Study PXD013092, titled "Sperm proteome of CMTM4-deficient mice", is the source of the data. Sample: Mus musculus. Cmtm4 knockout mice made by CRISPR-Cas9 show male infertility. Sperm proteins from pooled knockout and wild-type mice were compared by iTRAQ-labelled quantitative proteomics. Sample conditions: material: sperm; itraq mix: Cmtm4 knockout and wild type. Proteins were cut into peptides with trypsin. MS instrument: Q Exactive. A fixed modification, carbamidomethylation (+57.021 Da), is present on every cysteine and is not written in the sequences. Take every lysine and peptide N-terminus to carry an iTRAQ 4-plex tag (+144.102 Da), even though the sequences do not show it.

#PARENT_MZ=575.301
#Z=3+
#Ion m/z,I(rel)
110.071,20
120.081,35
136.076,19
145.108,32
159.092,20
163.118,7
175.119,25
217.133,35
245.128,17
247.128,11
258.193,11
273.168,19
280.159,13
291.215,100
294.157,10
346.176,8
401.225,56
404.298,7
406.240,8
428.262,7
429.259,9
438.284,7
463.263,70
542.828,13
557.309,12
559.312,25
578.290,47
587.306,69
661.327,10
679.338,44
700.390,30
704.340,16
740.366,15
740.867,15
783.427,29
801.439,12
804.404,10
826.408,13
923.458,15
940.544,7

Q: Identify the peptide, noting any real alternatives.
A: QQWITPFTN[Deamidated]GDK, probability 99%

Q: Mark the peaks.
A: F immonium = 120.081 | tag ion = 145.108 | W immonium = 159.092 | internal-PF-CO = 217.133 | internal-PF = 245.128 | b1 = 273.168 | y1 = 291.215 | internal-TPF = 346.176 | b2 = 401.225 | y2 = 406.240 | y3 = 463.263 | a3 = 559.312 | y4 = 578.290 | b3 = 587.306 | y5-H2O = 661.327 | y5 = 679.338 | b4 = 700.390 | b5-H2O = 783.427 | b5 = 801.439 | y6 = 826.408 | y7 = 923.458